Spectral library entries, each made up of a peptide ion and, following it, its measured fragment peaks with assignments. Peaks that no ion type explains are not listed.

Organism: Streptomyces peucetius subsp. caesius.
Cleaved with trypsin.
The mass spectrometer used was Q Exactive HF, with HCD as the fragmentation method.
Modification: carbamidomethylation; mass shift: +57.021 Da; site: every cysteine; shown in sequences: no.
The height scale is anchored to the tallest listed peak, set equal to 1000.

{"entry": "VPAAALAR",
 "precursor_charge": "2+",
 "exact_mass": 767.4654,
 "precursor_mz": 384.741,
 "ms2": [[70.066, 1000, "Imm-P"], [72.081, 542, "Imm-V"], [86.097, 597, "Imm-L/I"], [141.102, 307, "int. PA-CO"], [158.093, 50, "y1-NH3"], [169.098, 315, "int. PA"], [169.133, 150, "a2"], [175.119, 226, "y1"], [197.128, 102, "b2"], [229.127, 33, "y2-NH3"], [240.135, 74, "int. PAA"], [246.156, 45, "y2"], [311.170, 39, "int. PAAA"], [335.206, 927, "y7²⁺"], [359.240, 66, "y3"], [430.279, 107, "y4"], [501.315, 370, "y5"], [572.353, 345, "y6"], [669.401, 88, "y7"]]}
ID confidence: 0.99

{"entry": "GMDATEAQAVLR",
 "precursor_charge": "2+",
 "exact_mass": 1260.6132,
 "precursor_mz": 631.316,
 "ms2": [[104.054, 69, "Imm-M"], [159.076, 92, "int. DA-CO"], [161.075, 669, "a2"], [175.119, 449, "y1"], [187.071, 182, "int. DA"], [189.069, 574, "b2"], [247.077, 75, "int. MD"], [270.109, 98, "int. DAT-H2O"], [271.143, 84, "int. AQA"], [271.174, 101, "y2-NH3"], [288.118, 116, "int. DAT"], [288.204, 264, "y2"], [304.096, 604, "b3"], [375.132, 109, "b4"], [387.272, 201, "y3"], [458.307, 229, "y4"], [586.367, 413, "y5"], [657.405, 913, "y6"], [786.449, 844, "y7"], [887.495, 1000, "y8"], [940.516, 102, "y9-H2O"], [958.534, 309, "y9"], [1055.553, 95, "y10-H2O"], [1073.567, 444, "y10"]]}
ID confidence: 0.99